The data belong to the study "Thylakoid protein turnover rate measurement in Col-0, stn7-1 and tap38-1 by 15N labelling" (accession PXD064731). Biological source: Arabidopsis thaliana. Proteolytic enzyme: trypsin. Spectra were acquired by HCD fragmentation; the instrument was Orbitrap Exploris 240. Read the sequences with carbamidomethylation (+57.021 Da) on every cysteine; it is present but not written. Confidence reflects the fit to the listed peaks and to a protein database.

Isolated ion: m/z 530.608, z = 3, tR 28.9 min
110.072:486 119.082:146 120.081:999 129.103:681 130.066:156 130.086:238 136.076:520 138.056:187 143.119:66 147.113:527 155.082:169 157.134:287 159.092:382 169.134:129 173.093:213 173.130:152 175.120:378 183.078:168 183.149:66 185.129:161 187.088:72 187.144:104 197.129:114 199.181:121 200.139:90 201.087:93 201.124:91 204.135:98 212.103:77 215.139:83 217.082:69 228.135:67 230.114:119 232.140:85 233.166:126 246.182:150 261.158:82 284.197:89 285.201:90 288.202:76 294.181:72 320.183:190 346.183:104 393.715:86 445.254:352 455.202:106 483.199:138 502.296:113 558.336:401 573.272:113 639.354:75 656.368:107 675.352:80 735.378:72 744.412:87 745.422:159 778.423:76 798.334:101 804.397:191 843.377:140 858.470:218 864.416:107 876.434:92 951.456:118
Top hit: FREELEFHGLQGK (99%)
Formula: C72H108N20O21
Calculated mass: 1588.7998 Da
Explained intensity: 35%
Cleavages seen: 7 of 12
What each peak is: immonium H = 110.072 | immonium F = 120.081 | y1-H2O = 129.103 | y1-NH3 = 130.086 | y1 = 147.113 | y2 = 204.135 | y6^2+ = 320.183 | y7^2+ = 393.715 | y5 = 502.296 | b9^2+ = 573.272 | y6 = 639.354 | b5 = 675.352 | b6 = 804.397 | b7 = 951.456
Another precursor seems to contribute: EAGGWIVNGR [z=2] - y1 = 175.120 | b2 = 201.087 | y2 = 232.140 | y3 = 346.183 | y4 = 445.254 | y5 = 558.336 | y6 = 744.412